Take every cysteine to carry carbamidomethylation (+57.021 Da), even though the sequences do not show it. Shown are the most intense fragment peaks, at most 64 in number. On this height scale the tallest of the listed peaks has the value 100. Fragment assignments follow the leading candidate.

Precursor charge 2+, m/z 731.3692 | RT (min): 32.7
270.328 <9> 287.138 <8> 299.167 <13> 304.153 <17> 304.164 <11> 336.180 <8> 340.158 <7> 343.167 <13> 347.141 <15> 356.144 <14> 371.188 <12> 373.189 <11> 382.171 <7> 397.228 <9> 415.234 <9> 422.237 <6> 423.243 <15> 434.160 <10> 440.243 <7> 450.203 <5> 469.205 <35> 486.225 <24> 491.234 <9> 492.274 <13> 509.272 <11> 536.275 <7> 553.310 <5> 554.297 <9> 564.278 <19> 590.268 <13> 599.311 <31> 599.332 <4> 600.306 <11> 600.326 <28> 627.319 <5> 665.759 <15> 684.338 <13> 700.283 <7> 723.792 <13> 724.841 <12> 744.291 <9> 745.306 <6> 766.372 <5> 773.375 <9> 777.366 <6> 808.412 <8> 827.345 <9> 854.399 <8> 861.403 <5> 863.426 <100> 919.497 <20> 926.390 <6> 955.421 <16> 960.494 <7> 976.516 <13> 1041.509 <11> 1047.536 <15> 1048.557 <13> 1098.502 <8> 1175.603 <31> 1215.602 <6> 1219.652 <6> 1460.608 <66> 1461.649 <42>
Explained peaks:
m/z 287.14: b3
m/z 422.24: y3
m/z 469.21: b5-NH3
m/z 486.23: b5
m/z 599.31: b6
m/z 766.37: y6
m/z 863.43: y7
m/z 976.52: y8
m/z 1047.54: y9
m/z 1175.60: y10
Sequences that fit:
- NATQAIPESQFQK (0.99)
Elemental formula: C63H100N18O22 | Monoisotopic mass: 1460.7260 Da | Precursor error: -1.4 ppm | Cleavages seen: 6 of 12 | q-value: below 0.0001 | Precursor neutral mass: 1460.724 Da | Residues whose order the peaks leave open: N1-T3, E8-Q10, F11-K13

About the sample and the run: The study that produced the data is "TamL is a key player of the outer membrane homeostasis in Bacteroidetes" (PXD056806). The sample analysed here came from Flavobacterium johnsoniae. Conditions of this sample: medium: CYE medium. Cleaved with trypsin. Spectra from timsTOF Pro.